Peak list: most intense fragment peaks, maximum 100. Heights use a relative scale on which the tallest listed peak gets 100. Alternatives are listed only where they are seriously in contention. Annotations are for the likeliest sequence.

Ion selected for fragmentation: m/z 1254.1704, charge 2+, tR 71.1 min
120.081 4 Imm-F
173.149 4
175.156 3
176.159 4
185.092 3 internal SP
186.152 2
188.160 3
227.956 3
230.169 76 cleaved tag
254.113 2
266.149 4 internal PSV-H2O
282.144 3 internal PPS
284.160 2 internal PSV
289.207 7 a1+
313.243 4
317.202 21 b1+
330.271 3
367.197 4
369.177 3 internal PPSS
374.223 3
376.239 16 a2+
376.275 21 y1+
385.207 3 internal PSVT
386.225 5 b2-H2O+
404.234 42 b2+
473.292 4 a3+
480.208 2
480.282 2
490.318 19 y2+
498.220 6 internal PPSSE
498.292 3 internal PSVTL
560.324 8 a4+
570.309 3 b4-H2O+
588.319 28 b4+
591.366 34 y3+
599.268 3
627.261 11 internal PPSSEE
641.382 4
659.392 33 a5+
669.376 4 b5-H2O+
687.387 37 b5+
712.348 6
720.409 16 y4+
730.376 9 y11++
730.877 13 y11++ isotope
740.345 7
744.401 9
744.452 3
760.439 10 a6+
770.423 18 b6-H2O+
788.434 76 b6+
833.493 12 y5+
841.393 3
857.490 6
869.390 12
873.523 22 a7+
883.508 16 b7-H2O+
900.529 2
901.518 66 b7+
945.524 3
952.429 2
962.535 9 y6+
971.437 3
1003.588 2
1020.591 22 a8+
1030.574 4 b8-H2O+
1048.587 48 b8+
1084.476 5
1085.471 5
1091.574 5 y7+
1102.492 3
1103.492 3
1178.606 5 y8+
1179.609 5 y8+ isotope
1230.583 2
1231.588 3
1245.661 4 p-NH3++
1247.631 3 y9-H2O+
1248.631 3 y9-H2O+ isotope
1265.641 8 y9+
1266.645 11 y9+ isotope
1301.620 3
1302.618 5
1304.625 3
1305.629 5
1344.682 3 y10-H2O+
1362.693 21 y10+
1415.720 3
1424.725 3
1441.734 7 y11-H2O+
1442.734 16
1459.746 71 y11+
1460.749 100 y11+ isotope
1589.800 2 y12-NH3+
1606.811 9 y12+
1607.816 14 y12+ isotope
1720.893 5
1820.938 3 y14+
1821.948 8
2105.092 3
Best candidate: (tmt)-SSPSVTLFPPSSEELETNK(tmt), firm
Molecular formula: C105[13C]8H181N23[15N]2O38
Calculated mass: 2506.3208 Da
Error: +2.2 ppm
Bond coverage: 17 of 18
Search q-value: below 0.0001
Observed mass: 2506.326 Da
Order not shown by the fragments: P3-S4

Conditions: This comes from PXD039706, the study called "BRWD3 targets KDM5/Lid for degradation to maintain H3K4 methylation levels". Sample: Drosophila melanogaster. Experimental condition: material: embryos; time: 18-24 h after egg laying; extract: anti-HA immunoprecipitation; mixed conditions: BRWD3-HA IP and Oregon-R control IP, 3 replicates each. Proteins were subjected to digestion with trypsin. MS instrument: Orbitrap Fusion | fragmentation: HCD.